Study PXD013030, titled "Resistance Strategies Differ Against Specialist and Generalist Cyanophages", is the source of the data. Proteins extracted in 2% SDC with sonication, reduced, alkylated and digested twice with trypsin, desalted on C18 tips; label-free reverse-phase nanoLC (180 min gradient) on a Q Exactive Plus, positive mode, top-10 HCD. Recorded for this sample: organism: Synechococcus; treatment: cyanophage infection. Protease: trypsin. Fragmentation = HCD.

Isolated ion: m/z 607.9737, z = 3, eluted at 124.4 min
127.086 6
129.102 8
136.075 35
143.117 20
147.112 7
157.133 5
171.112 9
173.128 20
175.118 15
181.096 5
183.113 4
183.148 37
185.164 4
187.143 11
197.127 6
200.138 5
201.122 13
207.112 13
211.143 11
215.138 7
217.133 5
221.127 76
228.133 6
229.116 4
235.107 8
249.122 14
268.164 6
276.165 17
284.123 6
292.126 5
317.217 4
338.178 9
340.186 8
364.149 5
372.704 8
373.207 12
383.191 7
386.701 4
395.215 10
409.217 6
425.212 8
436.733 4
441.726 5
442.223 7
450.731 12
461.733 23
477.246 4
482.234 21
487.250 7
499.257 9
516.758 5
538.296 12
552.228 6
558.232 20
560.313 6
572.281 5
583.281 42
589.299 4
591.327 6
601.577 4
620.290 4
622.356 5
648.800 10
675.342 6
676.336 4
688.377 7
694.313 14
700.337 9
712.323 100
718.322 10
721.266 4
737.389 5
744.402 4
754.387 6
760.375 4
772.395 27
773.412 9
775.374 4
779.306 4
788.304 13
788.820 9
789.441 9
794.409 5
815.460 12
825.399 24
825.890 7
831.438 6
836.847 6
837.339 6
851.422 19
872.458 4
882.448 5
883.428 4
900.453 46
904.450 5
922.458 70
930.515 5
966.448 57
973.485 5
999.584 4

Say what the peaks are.
136.08 → Imm-Y
173.13 → a2
175.12 → y1
183.11 → b2-H2O
183.15 → int PI-CO
201.12 → b2
207.11 → int AY-CO
211.14 → int PI
235.11 → int AY
292.13 → int YQ
338.18 → y2
340.19 → int PIE
386.70 → b7 2+
409.22 → int SHLA
425.21 → b4
441.73 → b8-H2O 2+
450.73 → b8 2+
461.73 → y8 2+
482.23 → y4
499.26 → b9 2+
516.76 → y9-H2O 2+
538.30 → b5
583.28 → y5
591.33 → b6-H2O
694.31 → y6-H2O
712.32 → y6
744.40 → a7
754.39 → b7-H2O
772.40 → b7
825.40 → y7
872.46 → a8
882.45 → b8-H2O
883.43 → b8-NH3
900.45 → b8
904.45 → y8-H2O
922.46 → y8

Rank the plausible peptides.
TVSHLAYQPIETGSYR (very strong)

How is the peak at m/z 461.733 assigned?
m/z 461.733 is due to y8 2+, that is, the last 8 residues (PIETGSYR), charge 2+.

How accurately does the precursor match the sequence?
The deviation from the calculated m/z of 607.9758 is -3.5 ppm.

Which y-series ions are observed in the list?
y1, y2, y4, y5, y6, y7 and y8.

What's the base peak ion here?
The m/z 712.323 peak is y6, meaning the last 6 residues (ETGSYR), charge 1+.